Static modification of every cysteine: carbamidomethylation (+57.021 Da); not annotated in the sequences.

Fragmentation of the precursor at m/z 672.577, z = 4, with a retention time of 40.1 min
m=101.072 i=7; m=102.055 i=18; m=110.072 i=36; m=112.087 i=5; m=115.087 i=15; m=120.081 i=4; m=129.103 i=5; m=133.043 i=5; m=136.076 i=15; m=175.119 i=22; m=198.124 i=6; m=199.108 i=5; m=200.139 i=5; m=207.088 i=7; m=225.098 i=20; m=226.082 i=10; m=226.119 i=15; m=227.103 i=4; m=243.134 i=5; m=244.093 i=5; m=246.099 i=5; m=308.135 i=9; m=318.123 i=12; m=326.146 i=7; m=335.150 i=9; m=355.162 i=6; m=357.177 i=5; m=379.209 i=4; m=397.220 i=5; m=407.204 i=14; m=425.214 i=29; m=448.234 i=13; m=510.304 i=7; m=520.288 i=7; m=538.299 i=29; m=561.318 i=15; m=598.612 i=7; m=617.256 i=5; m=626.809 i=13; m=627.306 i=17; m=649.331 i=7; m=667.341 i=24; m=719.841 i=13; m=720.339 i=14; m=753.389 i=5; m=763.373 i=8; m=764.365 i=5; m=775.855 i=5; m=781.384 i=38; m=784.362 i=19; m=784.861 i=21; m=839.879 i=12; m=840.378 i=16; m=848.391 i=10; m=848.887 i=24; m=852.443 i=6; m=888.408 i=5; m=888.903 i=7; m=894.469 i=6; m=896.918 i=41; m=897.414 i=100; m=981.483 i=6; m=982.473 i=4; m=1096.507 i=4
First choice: HSTVLENLPQEADRDEYQLLCR as its M+1 isotope (uncertain); HSTVLENLPQ(+0.98)EADRDEYQLLCR (outside chance)
A deamidated peptide is hard to tell from a heavier isotope of the unmodified one.
Peak identities, taking the likeliest candidate: immonium Q at 101.072, immonium E at 102.055, immonium H at 110.072, immonium R-NH3 at 112.087, immonium C(cam) at 133.043, immonium Y at 136.076, y1 at 175.119, internal PQ-CO at 198.124, b2-H2O at 207.088, b2 at 225.098, internal EN-H2O at 226.082, internal PQ at 226.119, internal LE at 243.134, internal EN at 244.093, b3-H2O at 308.135, y2-NH3 at 318.123, b3 at 326.146, y2 at 335.150, internal PQE at 355.162, internal LEN at 357.177, a4 at 397.220, b4-H2O at 407.204, b4 at 425.214, y3 at 448.234, a5 at 510.304, b5-H2O at 520.288, b5 at 538.299, y4 at 561.318, y9++ at 626.809, y9++ 13C at 627.306, b6-H2O at 649.331, b6 at 667.341, y11++ at 719.841, y11++ 13C at 720.339, a7 at 753.389, b7-H2O at 763.373, y12-NH3++ at 775.855, b7 at 781.384, y12++ at 784.362, y12++ 13C at 784.861, y13-NH3++ at 839.879, y13-NH3++ 13C at 840.378, y13++ at 848.391, y13++ 13C at 848.887, y6 at 852.443, y14-NH3++ at 888.408, y14-NH3++ 13C at 888.903, b8 at 894.469, y14++ at 896.918, y14++ 13C at 897.414, y7 at 981.483, y8 at 1096.507

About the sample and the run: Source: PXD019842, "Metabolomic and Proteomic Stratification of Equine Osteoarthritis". Species of origin: Equus caballus. Sample details: material: synovial fluid; extract: native (no depletion). The protein sample was treated with trypsin for digestion. The experiment used Q Exactive as its mass spectrometer.